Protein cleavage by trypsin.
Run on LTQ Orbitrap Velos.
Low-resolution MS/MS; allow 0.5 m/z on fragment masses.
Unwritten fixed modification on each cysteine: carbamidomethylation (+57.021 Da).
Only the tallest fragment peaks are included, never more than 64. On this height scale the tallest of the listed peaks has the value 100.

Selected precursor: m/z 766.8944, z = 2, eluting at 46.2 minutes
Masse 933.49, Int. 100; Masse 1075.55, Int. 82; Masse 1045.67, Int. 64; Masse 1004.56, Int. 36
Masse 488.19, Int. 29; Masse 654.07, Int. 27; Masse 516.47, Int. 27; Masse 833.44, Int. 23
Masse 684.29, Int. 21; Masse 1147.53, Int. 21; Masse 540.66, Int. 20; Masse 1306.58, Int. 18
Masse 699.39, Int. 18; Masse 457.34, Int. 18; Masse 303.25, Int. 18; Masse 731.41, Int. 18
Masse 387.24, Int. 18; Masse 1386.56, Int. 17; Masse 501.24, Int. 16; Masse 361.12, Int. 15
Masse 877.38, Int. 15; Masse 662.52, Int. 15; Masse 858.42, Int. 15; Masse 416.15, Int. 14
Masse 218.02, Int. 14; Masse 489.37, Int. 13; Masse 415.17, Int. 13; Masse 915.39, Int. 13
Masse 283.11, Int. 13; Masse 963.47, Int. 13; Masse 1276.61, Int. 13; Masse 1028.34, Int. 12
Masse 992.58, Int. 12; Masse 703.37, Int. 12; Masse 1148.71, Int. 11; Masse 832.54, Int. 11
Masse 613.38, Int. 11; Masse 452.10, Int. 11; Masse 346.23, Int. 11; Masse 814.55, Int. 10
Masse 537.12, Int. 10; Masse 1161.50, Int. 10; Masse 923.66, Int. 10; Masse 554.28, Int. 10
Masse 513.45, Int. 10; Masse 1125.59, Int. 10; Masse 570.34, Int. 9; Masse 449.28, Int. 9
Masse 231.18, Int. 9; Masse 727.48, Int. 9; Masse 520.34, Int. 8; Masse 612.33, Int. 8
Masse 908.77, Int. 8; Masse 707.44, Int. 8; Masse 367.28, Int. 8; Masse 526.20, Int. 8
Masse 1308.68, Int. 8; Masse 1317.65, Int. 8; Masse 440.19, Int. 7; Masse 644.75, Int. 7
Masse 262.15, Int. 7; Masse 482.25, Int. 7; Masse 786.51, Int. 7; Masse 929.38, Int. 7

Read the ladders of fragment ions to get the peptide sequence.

Precursor neutral mass is 1531.774 Da (m/z 766.8944, charge state 2+).

The y series is read from the C-terminus and starts from water plus a proton (19.018):
y2 262.15: +243.13 = a gap (could be D + K/Q, or E + N, or G + W, or R + S, in either order)
y4 488.19: +226.04 = a gap (could be E + P, or L/I + L/I, in either order)
y(n) 832.54: +344.35 = an open gap
y(n) 933.49: +100.95 = T
y(n) 1004.56: +71.07 = A
y(n) 1075.55: +70.99 = A
y(n) 1306.58: +231.03 = a gap (could be A + C(+57.02), in either order)
Delta mass, final y ion to intact peptide (MH+): 226.20 = a gap (could be E + P, or L/I + L/I, in either order)

For the b series, read from the N-terminus and start from a proton (1.007):
b(n) 387.24: +386.23 = an open gap
b(n) 1045.67: +658.43 = an open gap
b(n) 1386.56: +340.89 = an open gap
From the final b ion to the full peptide (MH+, water subtracted): 128.21 = K/Q

Joining the ladders at b 387.24 and y 1306.58: 160.03 = C(+57.02)
Joining the ladders at b 387.24 and y 1075.55: 71.00 = A
Joining the ladders at b 1386.56 and y 262.15: 114.92 = D

So far the sequence reads [226.20]CAAAT[344.35][226.04]D(K/Q), with masses in place of the unread parts.

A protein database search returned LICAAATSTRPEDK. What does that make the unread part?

226.20 Da is LI, whose residues add up to 226.168.
344.35 Da is STR, whose residues add up to 344.181.
226.04 Da is PE, whose residues add up to 226.095.
Whole peptide: calculated 1531.766 Da, measured 1531.774.

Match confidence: almost certain, 99%
Fragment annotation: 262.15 is y2, 488.19 is y4, 832.54 is y7, 933.49 is y8, 1004.56 is y9, 1075.55 is y10, 1306.58 is y12, 654.07 is y12++, 387.24 is b3, 1045.67 is b10, 1386.56 is b13, 727.48 is y6-H2O, 644.75 is y12-H2O++, 440.19 is b4-H2O, 1125.59 is b11-NH3, 501.24 is a5